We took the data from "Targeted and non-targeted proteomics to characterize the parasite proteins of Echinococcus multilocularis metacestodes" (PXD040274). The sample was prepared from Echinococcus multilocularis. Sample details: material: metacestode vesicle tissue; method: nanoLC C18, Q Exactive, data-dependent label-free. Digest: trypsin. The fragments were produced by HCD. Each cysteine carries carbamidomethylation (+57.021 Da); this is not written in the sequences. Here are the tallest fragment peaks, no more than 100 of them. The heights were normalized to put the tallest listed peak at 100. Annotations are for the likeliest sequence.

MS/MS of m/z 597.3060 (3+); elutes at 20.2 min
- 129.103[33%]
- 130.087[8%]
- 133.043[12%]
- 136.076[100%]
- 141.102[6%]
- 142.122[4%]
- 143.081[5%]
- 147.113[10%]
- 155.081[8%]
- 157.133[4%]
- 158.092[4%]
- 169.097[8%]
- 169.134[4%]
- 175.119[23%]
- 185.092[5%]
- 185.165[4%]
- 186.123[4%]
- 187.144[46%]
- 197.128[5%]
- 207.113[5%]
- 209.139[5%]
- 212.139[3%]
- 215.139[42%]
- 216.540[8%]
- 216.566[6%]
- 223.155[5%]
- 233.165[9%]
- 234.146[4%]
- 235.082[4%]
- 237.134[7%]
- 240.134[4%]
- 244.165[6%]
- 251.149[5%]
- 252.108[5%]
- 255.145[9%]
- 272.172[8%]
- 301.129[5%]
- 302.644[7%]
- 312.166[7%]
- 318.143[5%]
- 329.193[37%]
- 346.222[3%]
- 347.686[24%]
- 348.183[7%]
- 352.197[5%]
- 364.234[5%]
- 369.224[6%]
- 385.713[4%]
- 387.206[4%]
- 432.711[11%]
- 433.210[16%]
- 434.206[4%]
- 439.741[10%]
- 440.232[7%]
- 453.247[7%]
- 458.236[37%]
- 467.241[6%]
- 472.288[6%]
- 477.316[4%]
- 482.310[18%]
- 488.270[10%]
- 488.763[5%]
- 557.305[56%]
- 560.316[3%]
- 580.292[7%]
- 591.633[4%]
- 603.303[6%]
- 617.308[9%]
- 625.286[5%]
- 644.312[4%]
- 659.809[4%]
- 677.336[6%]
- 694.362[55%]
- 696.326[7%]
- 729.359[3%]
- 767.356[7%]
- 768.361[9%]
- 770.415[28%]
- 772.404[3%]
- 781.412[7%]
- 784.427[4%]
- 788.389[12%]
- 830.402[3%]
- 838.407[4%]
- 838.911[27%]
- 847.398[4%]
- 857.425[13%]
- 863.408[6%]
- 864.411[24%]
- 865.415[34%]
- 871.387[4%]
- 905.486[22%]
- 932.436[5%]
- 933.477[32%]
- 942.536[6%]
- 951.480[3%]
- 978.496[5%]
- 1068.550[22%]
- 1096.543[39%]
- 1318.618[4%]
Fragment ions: 175.12 [y1]; 272.17 [y2]; 329.19 [y3]; 458.24 [y4]; 557.31 [y5]; 694.36 [y6]; 347.69 [y6 2+]; 857.43 [y7]; 1318.62 [y11]; 659.81 [y11 2+]; 788.39 [y13 2+]; 838.91 [y14 2+]; 215.14 [b2]; 472.29 [b4]; 770.42 [b7]; 385.71 [b7 2+]; 933.48 [b8]; 467.24 [b8 2+]; 1096.54 [b9]; 617.31 [b10 2+]; 158.09 [y1-NH3]; 255.15 [y2-NH3]; 312.17 [y3-NH3]; 677.34 [y6-NH3]; 830.40 [y14-NH3 2+]; 197.13 [b2-H2O]; 187.14 [a2]; 905.49 [a8]; 1068.55 [a9]; 591.63 [precursor-NH3 3+]; 155.08 [int(GP)]; 185.09 [int(PS)]; 209.14 [int(HV-CO)]; 237.13 [int(HV)]; 301.13 [int(YH)]; 136.08 [imm(Y)]
First choice: ITTRPSNYYHVEGPR
Estimated confidence: 99%
Modified residues: none; Chemical formula: C79H120N24O24; Theoretical neutral mass: 1788.8907 Da; Precursor error: +3.0 ppm; Share of listed intensity explained: 61%; Cleavages seen: 11 of 14; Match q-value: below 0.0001; Source protein: Expressed conserved protein (EmuJ_000224500, A0A087W1K5); Residues: 58-72; Organism: Echinococcus multilocularis; Observed mass: 1788.896 Da; Stretches of unproven order: T3-R4, P5-N7